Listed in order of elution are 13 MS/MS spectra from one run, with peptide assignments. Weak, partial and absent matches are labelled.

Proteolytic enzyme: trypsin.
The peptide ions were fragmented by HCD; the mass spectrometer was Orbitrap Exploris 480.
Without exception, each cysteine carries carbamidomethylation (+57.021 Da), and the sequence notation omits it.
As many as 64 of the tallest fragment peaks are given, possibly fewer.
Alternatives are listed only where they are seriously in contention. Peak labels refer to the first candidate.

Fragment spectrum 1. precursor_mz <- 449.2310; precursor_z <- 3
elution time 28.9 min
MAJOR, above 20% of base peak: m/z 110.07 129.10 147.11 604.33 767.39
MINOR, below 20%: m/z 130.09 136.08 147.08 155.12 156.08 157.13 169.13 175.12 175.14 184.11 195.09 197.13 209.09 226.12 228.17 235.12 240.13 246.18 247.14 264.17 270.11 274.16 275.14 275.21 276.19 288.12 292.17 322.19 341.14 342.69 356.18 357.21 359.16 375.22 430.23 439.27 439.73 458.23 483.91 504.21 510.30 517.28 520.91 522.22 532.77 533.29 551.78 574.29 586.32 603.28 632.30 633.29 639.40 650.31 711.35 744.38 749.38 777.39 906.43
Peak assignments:
m/z 147.11: y1 +K
m/z 275.21: y2 +K
m/z 777.39: y6
m/z 906.43: y7 +E
m/z 551.78: y9^2 +PV
m/z 129.10: y1-H2O
m/z 130.09: y1-NH3
m/z 517.28: y4-NH3
m/z 226.12: b2-H2O
Top hit: DKPVEDQQMKK (confidence 0.90)
PTMs: none; Formula: C56H96N16O20S

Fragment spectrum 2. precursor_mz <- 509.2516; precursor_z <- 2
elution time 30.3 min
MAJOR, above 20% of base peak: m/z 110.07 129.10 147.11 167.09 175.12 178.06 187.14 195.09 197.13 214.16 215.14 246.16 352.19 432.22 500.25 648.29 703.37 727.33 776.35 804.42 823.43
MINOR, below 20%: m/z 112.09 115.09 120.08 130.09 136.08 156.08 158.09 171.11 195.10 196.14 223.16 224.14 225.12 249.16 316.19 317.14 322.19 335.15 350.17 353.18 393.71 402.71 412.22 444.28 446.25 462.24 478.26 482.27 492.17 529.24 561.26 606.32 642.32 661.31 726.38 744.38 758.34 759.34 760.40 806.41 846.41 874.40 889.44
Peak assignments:
m/z 175.12: y1 +R
m/z 246.16: y2 +A
m/z 432.22: y4 +GE
m/z 561.26: y5 +E
m/z 648.29: y6 +S
m/z 776.35: y7 +Q
m/z 889.44: y8 +L
m/z 158.09: y1-NH3
m/z 758.34: y7-H2O
m/z 224.14: b2-H2O
m/z 225.12: b2-NH3
m/z 353.18: b3-NH3
m/z 214.16: a2
m/z 500.25: parent-H2O^2
m/z 112.09: imm R-NH3
Top hit: QLQSEGEAR (confidence 0.99)
PTMs: none; Formula: C40H68N14O17

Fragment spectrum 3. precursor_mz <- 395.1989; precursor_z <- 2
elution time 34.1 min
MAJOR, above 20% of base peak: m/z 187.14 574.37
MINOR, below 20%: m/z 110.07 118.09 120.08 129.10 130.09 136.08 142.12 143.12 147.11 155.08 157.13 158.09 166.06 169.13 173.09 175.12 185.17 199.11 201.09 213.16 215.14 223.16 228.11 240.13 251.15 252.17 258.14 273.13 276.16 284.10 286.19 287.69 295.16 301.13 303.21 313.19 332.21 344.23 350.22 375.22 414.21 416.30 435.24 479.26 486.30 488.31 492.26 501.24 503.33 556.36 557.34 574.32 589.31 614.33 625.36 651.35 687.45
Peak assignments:
m/z 175.12: y1 +R
m/z 435.24: y3 +PY
m/z 492.26: y4 +G
m/z 589.31: y5 +P
m/z 295.16: y5^2
m/z 201.09: b2 +AE
m/z 158.09: y1-NH3
m/z 173.09: a2
m/z 136.08: imm Y
Top hit: AEPGPYR (confidence 0.90)
PTMs: none; Formula: C35H52N10O11

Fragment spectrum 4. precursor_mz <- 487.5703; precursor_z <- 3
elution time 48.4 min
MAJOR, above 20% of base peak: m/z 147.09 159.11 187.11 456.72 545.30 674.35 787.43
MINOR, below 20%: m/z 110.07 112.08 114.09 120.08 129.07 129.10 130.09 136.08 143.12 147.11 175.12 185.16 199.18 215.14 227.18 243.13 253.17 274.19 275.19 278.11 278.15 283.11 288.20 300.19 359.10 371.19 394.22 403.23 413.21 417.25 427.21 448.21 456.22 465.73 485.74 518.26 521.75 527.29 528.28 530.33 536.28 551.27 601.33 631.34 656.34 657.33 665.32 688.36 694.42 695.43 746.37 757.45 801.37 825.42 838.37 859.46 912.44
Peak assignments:
m/z 175.12: y1 +R
m/z 601.33: y5
m/z 688.36: y6 +S
m/z 825.42: y7 +H
m/z 413.21: y7^2
m/z 528.28: y9^2 +MV
m/z 129.07: b2 +GA
m/z 110.07: imm H
m/z 136.08: imm Y
Top hit: GAYNMVHSIPSER (confidence 0.90)
PTMs: none; Formula: C62H97N19O20S

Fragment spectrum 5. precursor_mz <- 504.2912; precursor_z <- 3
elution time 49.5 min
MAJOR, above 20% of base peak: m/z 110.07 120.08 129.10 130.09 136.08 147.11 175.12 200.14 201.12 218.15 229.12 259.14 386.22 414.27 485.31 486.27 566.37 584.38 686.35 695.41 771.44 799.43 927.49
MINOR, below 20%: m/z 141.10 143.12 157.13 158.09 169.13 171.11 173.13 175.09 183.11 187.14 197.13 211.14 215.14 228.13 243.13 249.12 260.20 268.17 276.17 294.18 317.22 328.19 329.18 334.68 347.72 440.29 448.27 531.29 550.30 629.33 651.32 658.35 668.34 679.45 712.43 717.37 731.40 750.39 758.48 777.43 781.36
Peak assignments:
m/z 147.11: y1 +K
m/z 218.15: y2 +A
m/z 317.22: y3 +V
m/z 414.27: y4 +P
m/z 485.31: y5 +A
m/z 584.38: y6 +V
m/z 712.43: y7 +Q
m/z 215.14: b2 +TL
m/z 629.33: b5 +REE
m/z 686.35: b6 +G
m/z 799.43: b7 +I
m/z 927.49: b8 +Q
m/z 129.10: y1-H2O
m/z 130.09: y1-NH3
m/z 200.14: y2-H2O
m/z 201.12: y2-NH3
m/z 695.41: y7-NH3
m/z 197.13: b2-H2O
m/z 187.14: a2
m/z 658.35: a6
m/z 771.44: a7
m/z 143.12: int. GI-CO
m/z 171.11: int. GI
m/z 228.13: int. QV
m/z 268.17: int. VAP
Top hit: TLREEGIQVAPVAK (confidence 0.99)
PTMs: none; Formula: C66H115N19O21

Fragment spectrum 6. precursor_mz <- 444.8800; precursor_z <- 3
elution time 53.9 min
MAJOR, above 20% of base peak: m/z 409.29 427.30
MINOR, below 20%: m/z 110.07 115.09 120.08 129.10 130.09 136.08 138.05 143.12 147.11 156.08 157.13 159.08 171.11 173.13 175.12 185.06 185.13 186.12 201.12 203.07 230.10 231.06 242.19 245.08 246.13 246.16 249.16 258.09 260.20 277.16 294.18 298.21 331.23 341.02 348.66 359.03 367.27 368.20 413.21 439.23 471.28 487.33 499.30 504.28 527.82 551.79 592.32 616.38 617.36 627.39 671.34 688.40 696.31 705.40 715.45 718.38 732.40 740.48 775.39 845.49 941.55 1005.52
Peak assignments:
m/z 147.11: y1 +K
m/z 294.18: y2 +F
m/z 732.40: y6
m/z 845.49: y7 +L
m/z 1005.52: y8 +C
m/z 551.79: y9^2 +P
m/z 368.20: y9^3
m/z 231.06: b2 +DD
m/z 129.10: y1-H2O
m/z 130.09: y1-NH3
m/z 277.16: y2-NH3
m/z 203.07: a2
m/z 110.07: imm H
m/z 120.08: imm F
Top hit: DDPCLSTHIFK (confidence 0.90)
PTMs: only the fixed ones; Formula: C58H89N15O19S

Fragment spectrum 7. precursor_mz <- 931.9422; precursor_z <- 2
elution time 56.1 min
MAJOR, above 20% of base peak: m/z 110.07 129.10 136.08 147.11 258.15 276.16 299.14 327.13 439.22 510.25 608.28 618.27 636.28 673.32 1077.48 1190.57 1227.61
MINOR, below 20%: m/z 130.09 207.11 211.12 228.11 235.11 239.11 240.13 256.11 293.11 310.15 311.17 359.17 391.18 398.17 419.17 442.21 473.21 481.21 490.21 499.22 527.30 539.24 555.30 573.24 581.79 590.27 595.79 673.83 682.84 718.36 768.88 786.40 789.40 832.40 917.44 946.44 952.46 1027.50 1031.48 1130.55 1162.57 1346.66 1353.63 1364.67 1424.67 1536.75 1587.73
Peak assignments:
m/z 147.11: y1 +K
m/z 276.16: y2 +E
m/z 439.22: y3 +Y
m/z 510.25: y4 +A
m/z 673.32: y5 +Y
m/z 786.40: y6 +I
m/z 917.44: y7 +M
m/z 1031.48: y8 +N
m/z 1130.55: y9 +V
m/z 1227.61: y10 +P
m/z 1364.67: y11 +H
m/z 682.84: y11^2
m/z 1536.75: y13 +AT
m/z 768.88: y13^2
m/z 327.13: b2 +YY
m/z 398.17: b3 +A
m/z 499.22: b4 +T
m/z 636.28: b5 +H
m/z 832.40: b7 +PV
m/z 946.44: b8 +N
m/z 1077.48: b9 +M
m/z 539.24: b9^2
m/z 1190.57: b10 +I
m/z 595.79: b10^2
m/z 1353.63: b11 +Y
m/z 1424.67: b12 +A
m/z 1587.73: b13 +Y
m/z 129.10: y1-H2O
m/z 130.09: y1-NH3
m/z 258.15: y2-H2O
m/z 1346.66: y11-H2O
m/z 673.83: y11-H2O^2
m/z 481.21: b4-H2O
m/z 618.27: b5-H2O
m/z 299.14: a2
m/z 608.28: a5
m/z 1162.57: a10
m/z 207.11: int. YA-CO
m/z 211.12: int. TH-CO
m/z 235.11: int. YA
m/z 239.11: int. TH
m/z 293.11: int. YE
m/z 310.15: int. ATH
m/z 311.17: int. PVN
m/z 359.17: int. NMI
m/z 442.21: int. PVNM
m/z 473.21: int. YATH
m/z 555.30: int. PVNMI
m/z 718.36: int. PVNMIY
m/z 110.07: imm H
m/z 136.08: imm Y
Top hit: YYATHPVNMIYAYEK (confidence 0.99)
PTMs: none; Formula: C88H123N19O24S

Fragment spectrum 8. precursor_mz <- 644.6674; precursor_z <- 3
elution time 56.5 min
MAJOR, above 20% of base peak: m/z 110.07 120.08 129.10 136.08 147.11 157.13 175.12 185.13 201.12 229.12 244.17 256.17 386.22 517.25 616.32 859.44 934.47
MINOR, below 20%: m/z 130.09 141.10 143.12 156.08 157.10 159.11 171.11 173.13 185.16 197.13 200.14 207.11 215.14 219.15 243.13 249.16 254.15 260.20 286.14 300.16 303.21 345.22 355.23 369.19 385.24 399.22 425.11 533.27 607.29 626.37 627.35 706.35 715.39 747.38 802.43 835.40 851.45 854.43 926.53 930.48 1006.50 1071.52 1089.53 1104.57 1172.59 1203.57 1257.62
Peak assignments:
m/z 147.11: y1 +K
m/z 1071.52: y9
m/z 1257.62: y11 +SV
m/z 171.11: b2 +IG
m/z 399.22: b4 +VE
m/z 129.10: y1-H2O
m/z 130.09: y1-NH3
m/z 143.12: a2
m/z 286.14: int. GVE
m/z 110.07: imm H
m/z 120.08: imm F
m/z 136.08: imm Y
Top hit: IGVEIYSVSTDTHFVHK (confidence 0.90)
PTMs: none; Formula: C88H134N22O27

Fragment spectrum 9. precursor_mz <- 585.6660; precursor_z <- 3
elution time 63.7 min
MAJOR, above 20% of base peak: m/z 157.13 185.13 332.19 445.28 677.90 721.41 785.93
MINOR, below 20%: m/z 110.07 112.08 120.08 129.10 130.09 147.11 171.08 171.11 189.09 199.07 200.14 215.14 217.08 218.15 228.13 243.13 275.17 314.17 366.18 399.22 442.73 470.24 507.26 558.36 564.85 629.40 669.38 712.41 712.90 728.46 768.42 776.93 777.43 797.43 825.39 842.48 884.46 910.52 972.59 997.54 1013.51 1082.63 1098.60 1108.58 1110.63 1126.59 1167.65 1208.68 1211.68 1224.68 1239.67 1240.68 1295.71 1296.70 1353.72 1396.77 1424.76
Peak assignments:
m/z 147.11: y1 +K
m/z 218.15: y2 +A
m/z 275.17: y3 +G
m/z 332.19: y4 +G
m/z 445.28: y5 +L
m/z 558.36: y6 +I
m/z 629.40: y7 +A
m/z 728.46: y8 +V
m/z 972.59: y10 +PF
m/z 564.85: y11^2 +R
m/z 677.90: y13^2 +PE
m/z 721.41: y14^2 +S
m/z 785.93: y15^2 +E
m/z 842.48: y16^2 +L
m/z 185.13: b2 +AL
m/z 314.17: b3 +E
m/z 1126.59: b10
m/z 712.41: b13^2 +AIL
m/z 129.10: y1-H2O
m/z 130.09: y1-NH3
m/z 200.14: y2-H2O
m/z 669.38: y13-NH3^2
m/z 712.90: y14-NH3^2
m/z 776.93: y15-H2O^2
m/z 777.43: y15-NH3^2
m/z 1108.58: b10-H2O
m/z 157.13: a2
m/z 1098.60: a10
m/z 171.11: int. VA
m/z 189.09: int. ES-CO
m/z 199.07: int. ES-H2O
m/z 215.14: int. LE-CO
m/z 217.08: int. ES
m/z 228.13: int. LGG
m/z 243.13: int. LE
m/z 470.24: int. SPER
m/z 120.08: imm F
Top hit: ALESPERPFVAILGGAK (confidence 0.99)
PTMs: none; Formula: C80H131N21O23

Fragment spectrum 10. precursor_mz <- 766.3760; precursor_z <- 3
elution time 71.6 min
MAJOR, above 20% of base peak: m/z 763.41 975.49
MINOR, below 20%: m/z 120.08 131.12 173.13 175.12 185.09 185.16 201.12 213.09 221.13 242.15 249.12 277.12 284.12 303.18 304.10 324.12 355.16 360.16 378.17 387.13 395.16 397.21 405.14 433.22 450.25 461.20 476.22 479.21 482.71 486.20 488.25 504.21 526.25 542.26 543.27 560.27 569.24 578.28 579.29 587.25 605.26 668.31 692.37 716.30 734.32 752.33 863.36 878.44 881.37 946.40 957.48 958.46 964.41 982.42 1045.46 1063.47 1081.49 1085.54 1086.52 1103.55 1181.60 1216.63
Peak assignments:
m/z 175.12: y1 +R
m/z 303.18: y2 +Q
m/z 450.25: y3 +F
m/z 579.29: y4 +E
m/z 692.37: y5 +L
m/z 763.41: y6 +A
m/z 878.44: y7 +D
m/z 975.49: y8 +P
m/z 488.25: y8^2
m/z 1103.55: y9 +Q
m/z 1216.63: y10 +I
m/z 304.10: b3 +MGD
m/z 405.14: b4 +T
m/z 504.21: b5 +V
m/z 605.26: b6 +T
m/z 752.33: b7 +F
m/z 881.37: b8 +E
m/z 982.42: b9 +T
m/z 1081.49: b10 +V
m/z 433.22: y3-NH3
m/z 957.48: y8-H2O
m/z 958.46: y8-NH3
m/z 1085.54: y9-H2O
m/z 1086.52: y9-NH3
m/z 543.27: y9-H2O^2
m/z 387.13: b4-H2O
m/z 486.20: b5-H2O
m/z 587.25: b6-H2O
m/z 734.32: b7-H2O
m/z 863.36: b8-H2O
m/z 964.41: b9-H2O
m/z 1063.47: b10-H2O
m/z 476.22: a5
m/z 173.13: int. TV-CO
m/z 185.09: int. PD-CO
m/z 201.12: int. TV
m/z 213.09: int. PD
m/z 221.13: int. TF-CO
m/z 242.15: int. IQ
m/z 249.12: int. TF
m/z 277.12: int. FE
m/z 284.12: int. PDA
m/z 360.16: int. TFE-H2O
m/z 378.17: int. TFE
m/z 397.21: int. PDAL
m/z 526.25: int. PDALE
m/z 120.08: imm F
Top hit: MGDTVTFETVIQPDALEFQR (confidence 0.99)
PTMs: none; Formula: C101H157N25O34S

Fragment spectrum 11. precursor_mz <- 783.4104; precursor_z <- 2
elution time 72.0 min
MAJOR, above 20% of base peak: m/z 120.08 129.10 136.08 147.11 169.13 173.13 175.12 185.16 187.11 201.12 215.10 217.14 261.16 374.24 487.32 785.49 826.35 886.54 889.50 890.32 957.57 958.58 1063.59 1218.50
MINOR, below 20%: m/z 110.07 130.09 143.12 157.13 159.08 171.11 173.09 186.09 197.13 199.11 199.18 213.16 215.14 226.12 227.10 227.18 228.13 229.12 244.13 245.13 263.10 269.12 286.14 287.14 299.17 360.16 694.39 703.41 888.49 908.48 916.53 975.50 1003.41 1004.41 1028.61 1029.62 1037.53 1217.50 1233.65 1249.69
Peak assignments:
m/z 175.12: y1 +R
m/z 703.41: y7
m/z 916.53: y9 +NV
m/z 1063.59: y10 +F
m/z 1249.69: y12 +SV
m/z 120.08: imm F
Top hit: GMQSVFNVVTGLASR (confidence 0.90)
PTMs: none; Formula: C67H112N20O21S

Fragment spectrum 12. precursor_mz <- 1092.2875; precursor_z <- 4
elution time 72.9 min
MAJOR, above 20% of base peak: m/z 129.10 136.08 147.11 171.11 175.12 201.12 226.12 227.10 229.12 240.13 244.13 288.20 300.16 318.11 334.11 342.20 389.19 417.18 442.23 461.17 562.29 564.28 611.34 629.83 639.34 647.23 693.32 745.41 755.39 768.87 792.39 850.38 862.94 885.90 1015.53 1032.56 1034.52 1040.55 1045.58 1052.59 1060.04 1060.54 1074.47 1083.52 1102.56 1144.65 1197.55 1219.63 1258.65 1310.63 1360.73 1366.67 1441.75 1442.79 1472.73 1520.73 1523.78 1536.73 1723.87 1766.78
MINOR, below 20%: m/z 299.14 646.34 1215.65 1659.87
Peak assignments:
m/z 147.11: y1 +K
m/z 646.34: y5
m/z 745.41: y6 +V
m/z 1032.56: y9 +STV
m/z 1258.65: y11 +PE
m/z 629.83: y11^2
m/z 1536.73: y13 +DY
m/z 768.87: y13^2
m/z 300.16: b3 +EGL
m/z 442.23: b5 +AA
m/z 755.39: b8 +IEA
m/z 129.10: y1-H2O
m/z 1015.53: y9-NH3
m/z 136.08: imm Y
Top hit: EGLAAIEAVGQPFDPNLHEAVLQVDSEDYPESTVVEELQK (confidence 0.60)

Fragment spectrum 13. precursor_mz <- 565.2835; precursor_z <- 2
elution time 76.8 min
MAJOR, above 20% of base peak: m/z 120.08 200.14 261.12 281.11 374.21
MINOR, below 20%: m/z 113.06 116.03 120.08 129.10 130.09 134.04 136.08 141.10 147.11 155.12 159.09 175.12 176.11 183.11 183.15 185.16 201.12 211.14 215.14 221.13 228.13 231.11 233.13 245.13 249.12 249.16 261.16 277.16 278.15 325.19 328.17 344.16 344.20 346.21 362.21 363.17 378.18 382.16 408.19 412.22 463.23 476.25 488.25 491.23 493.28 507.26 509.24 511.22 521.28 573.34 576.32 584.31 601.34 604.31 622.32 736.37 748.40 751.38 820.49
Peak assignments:
m/z 134.04: y1 +D
m/z 281.11: y2 +F
m/z 382.16: y3 +T
m/z 228.13: b2 +NI
m/z 325.19: b3 +P
m/z 488.25: b4 +Y
m/z 601.34: b5 +I
m/z 748.40: b6 +F
m/z 116.03: y1-H2O
m/z 511.22: y4-H2O
m/z 584.31: b5-NH3
m/z 200.14: a2
m/z 573.34: a5
m/z 183.15: int. IP-CO
m/z 211.14: int. IP
m/z 221.13: int. FT-CO
m/z 231.11: int. FT-H2O
m/z 233.13: int. PY-CO
m/z 249.12: int. FT
m/z 249.16: int. YI-CO
m/z 261.12: int. PY
m/z 261.16: int. IF
m/z 277.16: int. YI
m/z 344.20: int. IFT-H2O
m/z 362.21: int. IFT
m/z 374.21: int. IPY
m/z 521.28: int. PYIF
m/z 622.32: int. PYIFT
m/z 120.08: imm F
m/z 136.08: imm Y
Top hit: NIPYIFTFD (confidence 0.99)
PTMs: none; Formula: C56H76N10O15